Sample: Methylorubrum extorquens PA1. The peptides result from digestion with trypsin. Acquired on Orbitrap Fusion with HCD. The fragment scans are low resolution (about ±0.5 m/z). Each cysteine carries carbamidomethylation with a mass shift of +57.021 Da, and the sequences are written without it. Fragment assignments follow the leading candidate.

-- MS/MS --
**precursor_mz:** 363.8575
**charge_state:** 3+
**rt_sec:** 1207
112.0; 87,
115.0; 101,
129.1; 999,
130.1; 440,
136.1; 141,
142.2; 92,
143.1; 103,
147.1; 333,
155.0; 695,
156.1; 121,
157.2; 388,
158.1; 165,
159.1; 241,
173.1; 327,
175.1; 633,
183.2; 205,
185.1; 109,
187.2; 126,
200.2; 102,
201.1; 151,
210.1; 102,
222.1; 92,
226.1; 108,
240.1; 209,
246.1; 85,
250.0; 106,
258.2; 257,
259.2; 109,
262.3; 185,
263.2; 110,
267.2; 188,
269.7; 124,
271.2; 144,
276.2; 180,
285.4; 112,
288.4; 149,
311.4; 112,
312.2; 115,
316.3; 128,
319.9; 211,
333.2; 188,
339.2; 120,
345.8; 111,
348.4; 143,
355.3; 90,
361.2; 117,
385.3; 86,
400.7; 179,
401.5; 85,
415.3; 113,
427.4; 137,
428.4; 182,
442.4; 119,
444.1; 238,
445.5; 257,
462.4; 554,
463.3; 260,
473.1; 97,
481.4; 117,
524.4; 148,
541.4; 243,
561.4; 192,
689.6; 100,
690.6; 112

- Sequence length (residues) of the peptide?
  The peptide has 9 residues.

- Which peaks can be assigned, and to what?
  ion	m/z
y1	147.1
y2	276.2
y3	462.4
y4	561.4
y5	689.6
y7^2	445.5
y1-18	129.1
b2-18	183.2
a2	173.1
b2 or b4^2	201.1
imm W	159.1

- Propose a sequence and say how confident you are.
  #1 EAAEKVWEK (confident, 98%)

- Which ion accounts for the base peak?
  For m/z 129.1, the assignment is y1-18: the last residue (K), charge 1+ after loss of water.